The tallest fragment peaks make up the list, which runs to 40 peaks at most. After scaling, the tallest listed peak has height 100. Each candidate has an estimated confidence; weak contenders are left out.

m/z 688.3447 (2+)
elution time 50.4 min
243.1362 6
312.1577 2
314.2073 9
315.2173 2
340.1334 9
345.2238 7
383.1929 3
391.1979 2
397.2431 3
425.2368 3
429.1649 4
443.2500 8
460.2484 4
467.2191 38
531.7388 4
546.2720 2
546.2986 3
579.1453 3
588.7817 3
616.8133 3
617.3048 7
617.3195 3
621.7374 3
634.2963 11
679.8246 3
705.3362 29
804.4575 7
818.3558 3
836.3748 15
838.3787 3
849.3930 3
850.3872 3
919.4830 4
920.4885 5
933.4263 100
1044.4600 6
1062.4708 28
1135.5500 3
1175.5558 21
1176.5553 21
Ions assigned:
y3 +GLR: 345.22
y4 +D: 460.25
y5 +C[Propionamide]: 634.30
y6 +A: 705.34
y7 +M: 836.37
y8 +P: 933.43
y8++: 467.22
y9 +E: 1062.47
y9++: 531.74
y10 +I: 1175.56
b3 +TVI: 314.21
b4 +E: 443.25
y9-H2O: 1044.46
b4-H2O: 425.24
p-NH3++: 679.82
IE internal: 243.14
y10 isotope: 1176.56
Sequences that fit:
#1 TVIEPMAC[Propionamide]DGLR | almost certain, 99%
Molecular formula: C57H98N16O19S2 | Bonds covered: 8 of 11 | Source protein: Plasma membrane calcium-transporting ATPase 4 (ATP2B4, P23634) | Neutral mass: 1374.675 Da | Order taken from the database: T1-V2, G10-R12

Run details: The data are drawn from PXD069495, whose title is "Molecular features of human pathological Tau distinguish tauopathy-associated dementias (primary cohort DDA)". Sample source (organism): Homo sapiens. Experimental condition: material: cerebral cortex; clinical group: Alzheimer disease; extract: sarkosyl-insoluble fraction. Proteins were subjected to digestion with trypsin. Spectra were acquired on timsTOF Pro.